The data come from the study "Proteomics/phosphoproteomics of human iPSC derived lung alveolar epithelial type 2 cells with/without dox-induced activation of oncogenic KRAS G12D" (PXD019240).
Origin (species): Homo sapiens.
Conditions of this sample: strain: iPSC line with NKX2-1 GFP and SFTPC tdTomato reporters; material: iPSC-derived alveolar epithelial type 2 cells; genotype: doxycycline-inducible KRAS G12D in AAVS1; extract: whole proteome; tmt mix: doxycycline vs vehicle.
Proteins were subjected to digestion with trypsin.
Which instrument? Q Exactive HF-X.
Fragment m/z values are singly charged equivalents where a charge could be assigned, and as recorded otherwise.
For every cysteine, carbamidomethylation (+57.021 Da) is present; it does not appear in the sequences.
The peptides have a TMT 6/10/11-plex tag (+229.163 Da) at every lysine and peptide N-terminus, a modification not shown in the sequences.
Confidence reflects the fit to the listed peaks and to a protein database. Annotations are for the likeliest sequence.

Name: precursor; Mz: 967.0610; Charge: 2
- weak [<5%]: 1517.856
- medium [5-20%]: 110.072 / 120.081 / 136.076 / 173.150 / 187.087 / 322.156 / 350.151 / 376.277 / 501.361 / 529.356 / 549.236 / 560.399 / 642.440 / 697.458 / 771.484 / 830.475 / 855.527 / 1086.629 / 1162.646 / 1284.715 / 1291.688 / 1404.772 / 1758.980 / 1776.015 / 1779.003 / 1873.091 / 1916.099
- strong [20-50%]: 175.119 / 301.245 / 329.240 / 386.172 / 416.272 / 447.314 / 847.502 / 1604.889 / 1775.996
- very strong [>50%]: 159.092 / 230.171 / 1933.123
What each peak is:
| m/z | ion |
|---|---|
| 175.119 | y1 |
| 847.502 | y4 |
| 1162.646 | y7 |
| 1291.688 | y8 |
| 1404.772 | y9 |
| 1517.856 | y10 |
| 1604.889 | y11 |
| 329.240 | b1 |
| 416.272 | b2 |
| 529.356 | b3 |
| 642.440 | b4 |
| 771.484 | b5 |
| 1086.629 | b8 |
| 830.475 | y4-NH3 |
| 301.245 | a1 |
| 501.361 | a3 |
| 1933.123 | prec |
| 159.092 | imm. W |
| 230.171 | tag ion |
Ranking:
* VSILESLDKWER 99%
PTMs: only the fixed ones | Formula: C82[13C]8H147N19[15N]2O25 | Mass error: -0.6 ppm | Intensity explained: 67% | Bond coverage: 7 of 11 | Source protein: cAMP-dependent protein kinase type I-alpha regulatory subunit (PRKAR1A, P10644) | Taxon: Homo sapiens | Measured neutral mass: 1932.107 Da | Residues whose order the peaks leave open: S6-D8, K9-E11